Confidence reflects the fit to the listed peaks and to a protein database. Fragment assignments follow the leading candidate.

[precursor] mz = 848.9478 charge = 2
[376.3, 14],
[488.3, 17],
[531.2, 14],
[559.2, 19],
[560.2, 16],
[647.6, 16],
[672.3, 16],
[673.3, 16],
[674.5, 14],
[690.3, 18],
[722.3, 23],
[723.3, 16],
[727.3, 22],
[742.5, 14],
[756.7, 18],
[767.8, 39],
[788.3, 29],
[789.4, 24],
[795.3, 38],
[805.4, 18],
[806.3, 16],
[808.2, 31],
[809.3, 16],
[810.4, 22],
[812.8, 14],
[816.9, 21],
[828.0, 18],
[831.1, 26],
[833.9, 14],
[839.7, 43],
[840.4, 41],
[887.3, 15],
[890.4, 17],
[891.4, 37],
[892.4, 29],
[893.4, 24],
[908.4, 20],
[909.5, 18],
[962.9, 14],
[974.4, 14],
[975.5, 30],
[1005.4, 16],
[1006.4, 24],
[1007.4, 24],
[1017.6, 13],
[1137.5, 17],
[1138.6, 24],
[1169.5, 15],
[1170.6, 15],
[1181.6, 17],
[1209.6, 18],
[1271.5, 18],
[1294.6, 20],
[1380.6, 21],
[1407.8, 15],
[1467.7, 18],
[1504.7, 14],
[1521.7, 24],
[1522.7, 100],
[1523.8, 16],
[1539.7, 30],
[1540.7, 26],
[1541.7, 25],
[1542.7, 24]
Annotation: 376.3 -> y1 +K[+229.1629] | 908.4 -> b9 | 1521.7 -> y12-NH3 | 690.3 -> y4 or b7-H2O | 890.4 -> y6 or b9-H2O | 839.7 -> prec-H2O 2+
Candidate: TGSSDPYVTVQVSK[+229.1629]
Confidence in the match: 25%
Could also be: none found
Neutral mass: 1695.881 Da

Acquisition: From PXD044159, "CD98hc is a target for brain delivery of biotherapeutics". Sample species: Homo sapiens. Proteins were subjected to digestion with trypsin. Data were collected with CID fragmentation on Orbitrap Fusion. Fragment m/z values are accurate only to about 0.5.